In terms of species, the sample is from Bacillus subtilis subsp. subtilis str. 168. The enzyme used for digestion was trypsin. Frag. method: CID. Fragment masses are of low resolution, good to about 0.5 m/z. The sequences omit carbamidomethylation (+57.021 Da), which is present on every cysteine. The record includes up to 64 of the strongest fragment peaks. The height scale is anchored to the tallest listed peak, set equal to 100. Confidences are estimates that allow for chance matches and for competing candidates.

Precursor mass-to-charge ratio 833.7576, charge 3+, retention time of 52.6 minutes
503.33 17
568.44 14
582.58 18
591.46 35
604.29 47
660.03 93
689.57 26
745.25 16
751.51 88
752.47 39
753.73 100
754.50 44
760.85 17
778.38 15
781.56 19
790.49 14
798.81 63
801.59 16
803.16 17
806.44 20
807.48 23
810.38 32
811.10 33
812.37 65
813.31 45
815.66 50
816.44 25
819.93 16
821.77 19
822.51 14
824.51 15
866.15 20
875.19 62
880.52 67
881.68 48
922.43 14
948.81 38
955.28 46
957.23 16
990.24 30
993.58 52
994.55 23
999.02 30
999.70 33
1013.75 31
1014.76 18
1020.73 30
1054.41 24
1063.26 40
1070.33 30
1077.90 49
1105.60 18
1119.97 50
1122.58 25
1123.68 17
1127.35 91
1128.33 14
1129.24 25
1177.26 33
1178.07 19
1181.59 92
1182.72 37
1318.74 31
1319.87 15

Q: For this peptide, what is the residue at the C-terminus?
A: It is lysine (K).

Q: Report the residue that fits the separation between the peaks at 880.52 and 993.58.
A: gap=113.06; residue=leucine or isoleucine (L/I); residue mass=113.08

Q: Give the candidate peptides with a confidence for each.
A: VFVNMFGRETPVELEFTQIDK
Probability correct: 99%
Lower-ranked matches: nothing close

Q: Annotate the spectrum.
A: [(503.33, "y4"), (604.29, "y5"), (751.51, "y6"), (880.52, "y7"), (993.58, "y8"), (1122.58, "y9"), (1318.74, "y11"), (660.03, "y11(2+)"), (955.28, "y16(2+)"), (1020.73, "y17(2+)"), (1077.90, "y18(2+)"), (1127.35, "y19(2+)"), (1181.59, "b10"), (591.46, "b10(2+)"), (689.57, "b12(2+)"), (810.38, "b14(2+)"), (875.19, "b15(2+)"), (948.81, "b16(2+)"), (999.02, "b17(2+)"), (1063.26, "b18(2+)"), (1119.97, "b19(2+)"), (1177.26, "b20(2+)"), (1105.60, "y9-17"), (778.38, "b7-17"), (801.59, "b14-18(2+)"), (866.15, "b15-18(2+)"), (752.47, "y6+i"), (994.55, "y8+i"), (1123.68, "y9+i"), (1182.72, "b10+i"), (1319.87, "y11+i")]

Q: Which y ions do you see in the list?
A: y4, y5, y6, y7, y8, y9, y11, y16, y17, y18 and y19.

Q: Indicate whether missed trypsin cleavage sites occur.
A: missed=1; after R8.

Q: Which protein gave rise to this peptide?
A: Transcription termination/antitermination protein NusG (nusG, Q06795), residues 156 to 176.

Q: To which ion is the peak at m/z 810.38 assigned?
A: Peak at m/z 810.38, assigned b14(2+): the first 14 residues (VFVNMFGRETPVEL), charge 2+.